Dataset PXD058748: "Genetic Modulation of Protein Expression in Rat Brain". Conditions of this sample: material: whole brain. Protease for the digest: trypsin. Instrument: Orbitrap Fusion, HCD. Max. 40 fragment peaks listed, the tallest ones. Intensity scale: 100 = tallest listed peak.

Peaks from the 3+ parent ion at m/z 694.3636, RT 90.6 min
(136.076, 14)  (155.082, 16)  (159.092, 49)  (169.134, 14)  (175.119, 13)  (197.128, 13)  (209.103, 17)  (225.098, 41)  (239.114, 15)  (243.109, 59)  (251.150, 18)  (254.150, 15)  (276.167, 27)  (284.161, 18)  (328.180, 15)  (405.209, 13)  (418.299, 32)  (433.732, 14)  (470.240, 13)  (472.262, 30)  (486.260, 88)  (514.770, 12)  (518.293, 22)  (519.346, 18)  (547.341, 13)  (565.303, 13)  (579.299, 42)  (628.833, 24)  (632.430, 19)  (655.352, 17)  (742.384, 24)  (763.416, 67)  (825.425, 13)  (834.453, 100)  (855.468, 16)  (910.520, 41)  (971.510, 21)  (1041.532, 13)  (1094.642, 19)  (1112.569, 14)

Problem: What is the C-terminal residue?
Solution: Serine, i.e. S.

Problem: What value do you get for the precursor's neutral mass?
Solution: From (m/z − 1.00728) × 3 we get 2080.069 Da.

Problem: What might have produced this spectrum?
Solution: (tmtpro)-LETDAHWVPVSWLHS, 0.99

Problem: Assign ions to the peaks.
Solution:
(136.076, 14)[?]  (155.082, 16)[?]  (159.092, 49)[immonium W]  (169.134, 14)[int. VP-CO]  (175.119, 13)[?]  (197.128, 13)[int. VP]  (209.103, 17)[int. AH]  (225.098, 41)[y2-H2O]  (239.114, 15)[?]  (243.109, 59)[y2]  (251.150, 18)[int. LH]  (254.150, 15)[?]  (276.167, 27)[?]  (284.161, 18)[int. PVS]  (328.180, 15)[?]  (405.209, 13)[?]  (418.299, 32)[b1]  (433.732, 14)[?]  (470.240, 13)[int. PVSW]  (472.262, 30)[?]  (486.260, 88)[b6^2]  (514.770, 12)[?]  (518.293, 22)[?]  (519.346, 18)[a2]  (547.341, 13)[b2]  (565.303, 13)[?]  (579.299, 42)[b7^2]  (628.833, 24)[b8^2]  (632.430, 19)[?]  (655.352, 17)[?]  (742.384, 24)[?]  (763.416, 67)[b4]  (825.425, 13)[y7]  (834.453, 100)[b5]  (855.468, 16)[?]  (910.520, 41)[?]  (971.510, 21)[b6]  (1041.532, 13)[?]  (1094.642, 19)[?]  (1112.569, 14)[?]

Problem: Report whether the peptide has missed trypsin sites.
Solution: No missed cleavages.

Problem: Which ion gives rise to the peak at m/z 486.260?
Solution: m/z 486.260 is b6^2: the first 6 residues (LETDAH), charge 2+.